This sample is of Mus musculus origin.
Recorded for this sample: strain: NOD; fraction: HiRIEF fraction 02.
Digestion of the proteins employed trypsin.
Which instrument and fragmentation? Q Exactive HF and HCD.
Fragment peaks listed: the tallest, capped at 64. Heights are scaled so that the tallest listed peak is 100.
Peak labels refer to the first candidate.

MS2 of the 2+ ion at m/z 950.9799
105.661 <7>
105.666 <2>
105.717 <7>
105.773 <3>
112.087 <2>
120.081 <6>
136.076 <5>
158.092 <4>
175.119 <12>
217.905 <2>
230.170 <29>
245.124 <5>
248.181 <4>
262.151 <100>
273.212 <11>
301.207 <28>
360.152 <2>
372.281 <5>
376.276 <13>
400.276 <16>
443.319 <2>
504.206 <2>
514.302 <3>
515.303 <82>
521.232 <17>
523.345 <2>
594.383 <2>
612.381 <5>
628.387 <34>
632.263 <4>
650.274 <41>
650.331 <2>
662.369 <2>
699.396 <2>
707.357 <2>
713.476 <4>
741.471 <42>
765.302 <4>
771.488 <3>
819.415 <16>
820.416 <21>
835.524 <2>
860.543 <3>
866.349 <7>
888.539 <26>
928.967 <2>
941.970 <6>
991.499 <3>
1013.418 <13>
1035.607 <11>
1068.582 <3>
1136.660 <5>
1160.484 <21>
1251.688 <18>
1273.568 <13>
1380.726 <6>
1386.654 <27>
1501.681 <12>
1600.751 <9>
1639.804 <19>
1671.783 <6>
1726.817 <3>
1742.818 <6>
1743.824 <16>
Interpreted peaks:
175.119  y1 +R
262.151  y2 +S
521.232  y5 +SGD
650.274  y6 +E
765.302  y7 +D
866.349  y8 +T
1013.418  y9 +F
1160.484  y10 +F
1273.568  y11 +L
1386.654  y12 +L
1501.681  y13 +D
1600.751  y14 +V
301.207  b1 +(tmt)-A
400.276  b2 +V
515.303  b3 +D
628.387  b4 +L
741.471  b5 +L
888.539  b6 +F
1035.607  b7 +F
1136.660  b8 +T
1251.688  b9 +D
1380.726  b10 +E
1639.804  b13 +SGD
158.092  y1-NH3
245.124  y2-NH3
360.152  y3-NH3
504.206  y5-NH3
632.263  y6-H2O
273.212  a1
372.281  a2
713.476  a5
860.543  a6
941.970  p-H2O^2
112.087  imm(R-NH3)
120.081  imm(F)
230.170  whole tag
Peptide candidates:
1) (tmt)-AVDLLFFTDESGDSR, probability 0.99
Modified residues: a TMT 6/10/11-plex tag on the N-terminus
Chemical formula: C81[13C]4H130N19[15N]O29
Calculated monoisotopic mass: 1899.9417 Da
Precursor mass error: +1.9 ppm
Explained intensity: 81%
Bond coverage: 12 of 14
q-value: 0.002
Specificity: one end was not made by the enzyme